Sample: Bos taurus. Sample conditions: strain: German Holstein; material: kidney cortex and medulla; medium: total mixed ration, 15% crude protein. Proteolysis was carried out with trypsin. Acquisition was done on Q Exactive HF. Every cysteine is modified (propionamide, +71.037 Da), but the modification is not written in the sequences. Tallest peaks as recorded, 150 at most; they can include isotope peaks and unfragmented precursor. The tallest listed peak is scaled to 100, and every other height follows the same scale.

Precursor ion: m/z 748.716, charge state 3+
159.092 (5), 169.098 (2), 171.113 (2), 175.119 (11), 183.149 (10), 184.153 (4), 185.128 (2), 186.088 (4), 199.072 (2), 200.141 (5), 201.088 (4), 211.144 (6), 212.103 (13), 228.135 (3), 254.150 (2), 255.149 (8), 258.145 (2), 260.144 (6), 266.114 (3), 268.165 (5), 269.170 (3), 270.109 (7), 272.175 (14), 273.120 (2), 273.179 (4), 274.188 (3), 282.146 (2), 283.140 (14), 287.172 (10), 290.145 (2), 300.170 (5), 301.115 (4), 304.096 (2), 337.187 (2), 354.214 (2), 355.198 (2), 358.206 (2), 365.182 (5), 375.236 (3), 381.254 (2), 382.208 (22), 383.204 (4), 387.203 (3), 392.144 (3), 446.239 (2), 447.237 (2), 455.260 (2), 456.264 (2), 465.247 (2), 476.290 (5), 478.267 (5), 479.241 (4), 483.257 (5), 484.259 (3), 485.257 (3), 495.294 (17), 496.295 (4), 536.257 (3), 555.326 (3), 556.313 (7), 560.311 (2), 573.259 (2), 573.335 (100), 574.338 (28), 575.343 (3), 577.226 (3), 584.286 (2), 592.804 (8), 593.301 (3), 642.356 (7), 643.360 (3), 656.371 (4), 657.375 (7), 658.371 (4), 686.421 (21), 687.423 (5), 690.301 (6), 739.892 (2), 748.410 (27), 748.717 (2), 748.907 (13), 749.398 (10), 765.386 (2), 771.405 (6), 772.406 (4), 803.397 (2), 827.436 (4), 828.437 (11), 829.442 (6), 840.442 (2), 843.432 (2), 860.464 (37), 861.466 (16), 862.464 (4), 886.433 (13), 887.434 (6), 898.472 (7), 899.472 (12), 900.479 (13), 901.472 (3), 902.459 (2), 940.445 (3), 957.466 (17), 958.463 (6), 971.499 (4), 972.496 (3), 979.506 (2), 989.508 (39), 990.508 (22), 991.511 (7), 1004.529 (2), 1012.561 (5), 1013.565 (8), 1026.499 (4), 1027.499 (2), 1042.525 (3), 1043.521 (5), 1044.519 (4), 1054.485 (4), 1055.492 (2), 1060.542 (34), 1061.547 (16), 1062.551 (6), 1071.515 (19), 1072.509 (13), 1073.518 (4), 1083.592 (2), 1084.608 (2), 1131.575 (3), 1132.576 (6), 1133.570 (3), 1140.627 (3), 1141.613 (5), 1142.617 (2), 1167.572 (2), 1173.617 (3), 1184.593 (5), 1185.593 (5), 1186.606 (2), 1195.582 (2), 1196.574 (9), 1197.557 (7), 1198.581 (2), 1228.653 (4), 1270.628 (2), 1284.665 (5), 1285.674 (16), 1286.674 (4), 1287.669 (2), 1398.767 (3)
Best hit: NPAVIFEDANLAECIPTTVR
Conf.: 0.99
Modified residues: only the fixed ones | Matched intensity: 64% | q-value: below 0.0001 | Measured neutral mass: 2243.126 Da
Interpreted peaks:
175.119	y1
274.188	y2
375.236	y3
476.290	y4
573.335	y5
287.172	y5(2+)
686.421	y6
860.464	y7
989.508	y8
1060.542	y9
1173.617	y10
212.103	b2
283.140	b3
382.208	b4
495.294	b5
642.356	b6
771.405	b7
886.433	b8
957.466	b9
1071.515	b10
1184.593	b11
358.206	y3-NH3
555.326	y5-H2O
556.313	y5-NH3
843.432	y7-NH3
971.499	y8-H2O
1042.525	y9-H2O
1043.521	y9-NH3
1270.628	y11-NH3
266.114	b3-NH3
365.182	b4-NH3
478.267	b5-NH3
940.445	b9-NH3
1054.485	b10-NH3
1167.572	b11-NH3
255.149	a3
354.214	a4
748.717	precursor(3+)
169.098	internal PA
171.113	internal AV
183.149	internal IP-CO
185.128	internal LA
186.088	internal AN
200.141	internal NL-CO
201.088	internal AE
211.144	internal IP
228.135	internal NL
268.165	internal PAV
301.115	internal DAN
304.096	internal EC
392.144	internal FED
184.153	internal IP-CO isotope
496.295	b5 isotope
574.338	y5 isotope
575.343	y5 2nd isotope
643.360	b6 isotope
687.423	y6 isotope
772.406	b7 isotope
861.466	y7 isotope
862.464	y7 2nd isotope
887.434	b8 isotope
958.463	b9 isotope
972.496	y8-H2O isotope
990.508	y8 isotope
991.511	y8 2nd isotope
1044.519	y9-NH3 isotope
1055.492	b10-NH3 isotope
1061.547	y9 isotope
1062.551	y9 2nd isotope
1185.593	b11 isotope
1186.606	b11 2nd isotope